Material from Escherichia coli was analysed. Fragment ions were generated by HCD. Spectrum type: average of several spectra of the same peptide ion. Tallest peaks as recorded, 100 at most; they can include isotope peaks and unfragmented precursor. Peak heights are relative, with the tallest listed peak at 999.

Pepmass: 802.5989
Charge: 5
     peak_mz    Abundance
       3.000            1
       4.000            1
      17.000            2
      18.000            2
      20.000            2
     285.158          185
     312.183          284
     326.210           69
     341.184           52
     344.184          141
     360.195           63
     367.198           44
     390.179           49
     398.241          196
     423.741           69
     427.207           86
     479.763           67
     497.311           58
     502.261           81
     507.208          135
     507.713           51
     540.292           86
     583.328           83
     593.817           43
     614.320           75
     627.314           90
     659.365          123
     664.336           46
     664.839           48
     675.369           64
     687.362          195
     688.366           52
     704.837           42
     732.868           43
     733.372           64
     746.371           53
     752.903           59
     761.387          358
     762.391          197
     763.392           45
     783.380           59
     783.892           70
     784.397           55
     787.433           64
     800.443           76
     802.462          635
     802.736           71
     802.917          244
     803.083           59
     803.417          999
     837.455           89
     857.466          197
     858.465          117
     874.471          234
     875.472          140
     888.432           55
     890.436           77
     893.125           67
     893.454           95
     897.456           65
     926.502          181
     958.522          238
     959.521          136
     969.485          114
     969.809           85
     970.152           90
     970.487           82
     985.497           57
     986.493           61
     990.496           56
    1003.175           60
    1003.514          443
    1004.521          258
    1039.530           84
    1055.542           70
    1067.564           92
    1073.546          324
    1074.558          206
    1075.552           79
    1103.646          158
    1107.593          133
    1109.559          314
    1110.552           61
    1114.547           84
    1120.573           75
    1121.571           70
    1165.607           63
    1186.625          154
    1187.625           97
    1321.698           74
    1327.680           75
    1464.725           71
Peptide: LGEKGEFLEVTEYN(+0.98)AHLWVNLTDYLDTGLFLDHR (0.55) or LGEKGEFLEVTEYNAHLWVN(+0.98)LTDYLDTGLFLDHR (0.45)
Protein match: Ribosomal RNA large subunit methyltransferase K/L (rlmL, P75864)
Fragment assignments for the first candidate: 312.183 -> y2; 344.184 -> y5(2+); 427.207 -> y3; 479.763 -> y8(2+); 502.261 -> b9(2+); 507.208 -> internal-DYLD; 540.292 -> y4; 593.817 -> y10(2+); 614.320 -> b6; 687.362 -> y5; 688.366 -> y5 M+1; 732.868 -> y12(2+); 733.372 -> y12(2+) M+1; 761.387 -> b7; 762.391 -> b7 M+1; 763.392 -> b7 M+2; 783.380 -> y13(2+); 783.892 -> y13(2+) M+1; 784.397 -> y13(2+) M+2; 800.443 -> y6; 857.466 -> y7; 858.465 -> y7 M+1; 874.471 -> b8; 875.472 -> b8 M+1; 888.432 -> y15-NH3(2+); 893.125 -> y22(3+); 893.454 -> y22(3+) M+1; 958.522 -> y8; 959.521 -> y8 M+1; 985.497 -> b9-H2O; 986.493 -> b9-NH3; 1003.514 -> b9; 1004.521 -> b9 M+1; 1039.530 -> y17(2+); 1055.542 -> y9-H2O; 1073.546 -> y9; 1074.558 -> y9 M+1; 1075.552 -> y9 M+2; 1186.625 -> y10; 1187.625 -> y10 M+1; 1464.725 -> y12